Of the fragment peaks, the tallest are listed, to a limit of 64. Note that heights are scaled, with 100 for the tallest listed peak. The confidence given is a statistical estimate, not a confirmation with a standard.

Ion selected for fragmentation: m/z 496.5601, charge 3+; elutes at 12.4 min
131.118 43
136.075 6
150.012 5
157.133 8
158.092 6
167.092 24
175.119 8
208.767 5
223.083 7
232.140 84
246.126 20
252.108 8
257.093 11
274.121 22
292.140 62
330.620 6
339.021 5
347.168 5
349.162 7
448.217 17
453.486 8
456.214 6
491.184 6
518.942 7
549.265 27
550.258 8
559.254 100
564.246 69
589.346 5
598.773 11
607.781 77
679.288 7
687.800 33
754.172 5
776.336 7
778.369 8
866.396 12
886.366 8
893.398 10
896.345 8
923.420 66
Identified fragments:
y1: 175.119
y2: 232.140
y3: 347.168
y4: 448.217
y5: 549.265
y8: 866.396
y9: 923.420
y10^2+: 559.254
y11^2+: 607.781
y12^2+: 687.800
b2: 274.121
y1-NH3: 158.092
y10-H2O^2+: 550.258
y11-H2O^2+: 598.773
y12-NH3^2+: 679.288
a2: 246.126
H[Carbamidomethyl]G internal: 252.108
PH[Carbamidomethyl] internal: 292.140
PH[Carbamidomethyl]G internal: 349.162
imm Y: 136.075
Peptide call: IC[Carbamidomethyl]PH[Carbamidomethyl]GPGYTTDGR
Reliability: good, 90%
Other possibilities: none found
Mods: carbamidomethylation on C2 and carbamidomethylation on H4; Precursor mass error: -2.6 ppm; Intensity explained: 69%; Backbone bonds with an ion: 10 of 12; Organism: Homo sapiens; Residues the ladder does not order: P6-Y8

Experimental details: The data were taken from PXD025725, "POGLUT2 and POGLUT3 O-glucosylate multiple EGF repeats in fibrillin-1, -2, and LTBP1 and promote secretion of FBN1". The sample material stems from Homo sapiens. Recorded for this sample: strain: HEK293T; material: recombinant protein purified from conditioned medium; genotype: wild type; protein: FBN2 C-terminal fragment. The digestion used trypsin. Instrument = Q Exactive; fragmentation = HCD.